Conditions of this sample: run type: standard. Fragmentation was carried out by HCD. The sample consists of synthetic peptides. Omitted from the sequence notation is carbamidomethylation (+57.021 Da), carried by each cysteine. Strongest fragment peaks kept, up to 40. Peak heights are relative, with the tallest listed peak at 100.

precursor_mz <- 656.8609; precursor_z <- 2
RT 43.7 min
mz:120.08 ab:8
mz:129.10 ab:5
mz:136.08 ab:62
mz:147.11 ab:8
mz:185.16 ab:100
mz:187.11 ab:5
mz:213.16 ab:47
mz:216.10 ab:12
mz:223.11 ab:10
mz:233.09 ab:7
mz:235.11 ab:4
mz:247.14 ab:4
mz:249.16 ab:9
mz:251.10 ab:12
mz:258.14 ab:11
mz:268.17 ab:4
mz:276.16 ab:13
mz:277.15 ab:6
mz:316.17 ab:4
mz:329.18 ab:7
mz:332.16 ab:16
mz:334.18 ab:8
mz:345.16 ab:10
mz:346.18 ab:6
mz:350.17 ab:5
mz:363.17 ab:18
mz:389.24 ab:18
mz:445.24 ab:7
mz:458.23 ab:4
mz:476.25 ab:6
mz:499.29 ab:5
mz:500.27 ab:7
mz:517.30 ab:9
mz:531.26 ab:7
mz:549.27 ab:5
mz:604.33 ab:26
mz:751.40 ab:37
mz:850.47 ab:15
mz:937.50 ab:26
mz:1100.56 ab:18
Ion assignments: 147.11 (y1); 276.16 (y2); 389.24 (y3); 517.30 (y4); 604.33 (y5); 751.40 (y6); 850.47 (y7); 937.50 (y8); 1100.56 (y9); 213.16 (b2); 129.10 (y1-18); 258.14 (y2-18); 499.29 (y4-18); 500.27 (y4-17); 445.24 (b4-18); 185.16 (a2); 187.11 (SV internal); 216.10 (SQ internal); 223.11 (YS-28 internal); 233.09 (YS-18 internal); 235.11 (FS internal); 247.14 (VF internal); 249.16 (LY-28 internal); 251.10 (YS internal); 277.15 (LY internal); 316.17 (SVF-18 internal); 329.18 (SQI internal); 332.16 (YSV-18 internal); 334.18 (SVF internal); 345.16 (FSQ-18 internal); 350.17 (YSV internal); 363.17 (FSQ internal); 458.23 (SQIE internal); 476.25 (FSQI internal); 120.08 (Imm-F); 136.08 (Imm-Y)
Top hit: VLYSVFSQIEK 99%
PTMs: none; Molecular formula: C62H97N13O18; Calculated monoisotopic mass: 1311.7075 Da; Bonds covered: 9 of 10; Observed mass: 1311.707 Da